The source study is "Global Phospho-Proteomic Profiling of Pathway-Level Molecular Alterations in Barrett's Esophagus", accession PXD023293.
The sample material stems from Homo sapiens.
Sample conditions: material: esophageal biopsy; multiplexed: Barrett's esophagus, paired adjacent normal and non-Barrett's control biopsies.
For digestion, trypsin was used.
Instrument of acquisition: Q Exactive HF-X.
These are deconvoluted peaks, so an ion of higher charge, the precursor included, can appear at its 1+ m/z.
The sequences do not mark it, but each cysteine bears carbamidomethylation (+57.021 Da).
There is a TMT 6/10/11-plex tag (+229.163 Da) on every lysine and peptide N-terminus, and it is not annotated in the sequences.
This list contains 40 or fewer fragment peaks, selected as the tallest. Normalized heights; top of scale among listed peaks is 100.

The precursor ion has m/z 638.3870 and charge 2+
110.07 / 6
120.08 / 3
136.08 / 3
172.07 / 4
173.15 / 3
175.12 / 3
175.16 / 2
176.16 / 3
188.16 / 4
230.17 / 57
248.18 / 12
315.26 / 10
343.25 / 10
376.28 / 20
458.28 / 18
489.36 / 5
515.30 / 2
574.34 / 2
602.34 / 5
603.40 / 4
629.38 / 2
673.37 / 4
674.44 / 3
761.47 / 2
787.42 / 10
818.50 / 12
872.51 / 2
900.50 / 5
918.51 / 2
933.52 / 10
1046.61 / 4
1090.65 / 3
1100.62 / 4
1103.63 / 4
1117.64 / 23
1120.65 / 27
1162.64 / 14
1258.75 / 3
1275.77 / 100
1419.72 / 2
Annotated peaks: y1 +K (376.28); y2 +L (489.36); y3 +N (603.40); y4 +A (674.44); y5 +S (761.47); y6 +G (818.50); y7 +D (933.52); b1 +I (343.25); b2 +D (458.28); b3 +G (515.30); b4 +S (602.34); b5 +A (673.37); b6 +N (787.42); b7 +L (900.50); a1 (315.26); a4 (574.34); a7 (872.51); precursor-H2O^2 (629.38); precursor (1275.77); whole tag (230.17)
Best candidate: IDGSANLK
Match confidence: 99%
Alternatives: n/a
Elemental formula: C50[13C]8H100N12[15N]2O17
Error: -0.4 ppm
Intensity explained: 69%
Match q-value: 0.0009
From protein: Sodium/potassium-transporting ATPase subunit beta-3 (ATP1B3, P54709)
Species: Homo sapiens
Neutral mass: 1274.759 Da